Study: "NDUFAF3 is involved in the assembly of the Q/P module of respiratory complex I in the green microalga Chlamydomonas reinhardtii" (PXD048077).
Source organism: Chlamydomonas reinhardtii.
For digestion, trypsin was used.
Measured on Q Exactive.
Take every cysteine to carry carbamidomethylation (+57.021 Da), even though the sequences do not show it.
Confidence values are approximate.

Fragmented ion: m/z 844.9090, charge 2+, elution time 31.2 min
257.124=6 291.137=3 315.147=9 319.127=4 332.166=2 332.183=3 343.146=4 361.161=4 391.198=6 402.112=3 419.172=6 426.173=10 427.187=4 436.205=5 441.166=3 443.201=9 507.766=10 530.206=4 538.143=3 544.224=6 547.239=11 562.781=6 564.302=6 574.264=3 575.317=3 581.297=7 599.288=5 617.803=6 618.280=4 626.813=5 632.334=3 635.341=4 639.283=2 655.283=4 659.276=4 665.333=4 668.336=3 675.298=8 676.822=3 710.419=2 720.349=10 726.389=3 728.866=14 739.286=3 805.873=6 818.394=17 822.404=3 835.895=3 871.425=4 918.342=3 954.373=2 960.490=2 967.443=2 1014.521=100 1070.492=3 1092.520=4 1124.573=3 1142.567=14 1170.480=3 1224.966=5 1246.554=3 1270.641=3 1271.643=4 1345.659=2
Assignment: TMWQQPVDAGAISER
Confidence: 99%
Modified residues: none
Formula: C72H113N21O24S
Precursor mass error: +2.7 ppm
Share of listed intensity explained: 61%
Cleavages seen: 8 of 14
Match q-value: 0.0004
Residues whose order the peaks leave open: T1-M2, P6-V7, D8-A9, A11-I12, S13-R15
Annotation: 257.124 [int(QQ)]; 315.147 [int(WQ)]; 391.198 [y3]; 419.172 [b3]; 507.766 [y10^2]; 530.206 [b4-17]; 547.239 [b4]; 562.781 [y11-18^2]; 575.317 [y5]; 626.813 [y12-18^2]; 632.334 [y6]; 675.298 [b5]; 720.349 [y13-17^2]; 728.866 [y13^2]; 818.394 [y8]; 835.895 [precursor-18^2]; 871.425 [b7]; 1014.521 [y10]; 1124.573 [y11-18]; 1142.567 [y11]; 1270.641 [y12]; 1271.643 [y12 13C]